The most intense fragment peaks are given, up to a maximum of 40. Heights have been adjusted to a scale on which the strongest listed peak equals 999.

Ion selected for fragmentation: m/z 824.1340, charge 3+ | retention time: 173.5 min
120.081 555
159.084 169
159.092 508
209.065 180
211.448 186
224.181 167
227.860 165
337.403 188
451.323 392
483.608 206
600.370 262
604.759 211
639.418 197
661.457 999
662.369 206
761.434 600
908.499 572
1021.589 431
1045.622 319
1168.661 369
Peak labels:
451.323: y1
661.457: y3
1045.622: y7
662.369: b3
761.434: b4
908.499: b5
1021.589: b6
1168.661: b7
120.081: Imm-F
159.092: Imm-W
ID: [TMTpro]-EDLVFIFWAPESAPLK[TMTpro]
Confidence: 99%
Not ruled out: none
Chemical formula: C107[13C]14H182N20[15N]4O30 | Precursor error: -0.1 ppm | Share of listed intensity explained: 72% | Backbone bonds with an ion: 8 of 15 | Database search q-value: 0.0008 | Observed mass: 2469.380 Da

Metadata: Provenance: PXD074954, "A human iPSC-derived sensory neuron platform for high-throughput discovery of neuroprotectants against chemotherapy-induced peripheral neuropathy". Organism of origin: Homo sapiens. Recorded for this sample: run type: fraction series; extract: Fe-NTA phosphopeptide enrichment; fraction: 1. The peptides come from proteins digested with trypsin. Fragment spectra were generated by HCD and measured on Orbitrap Ascend.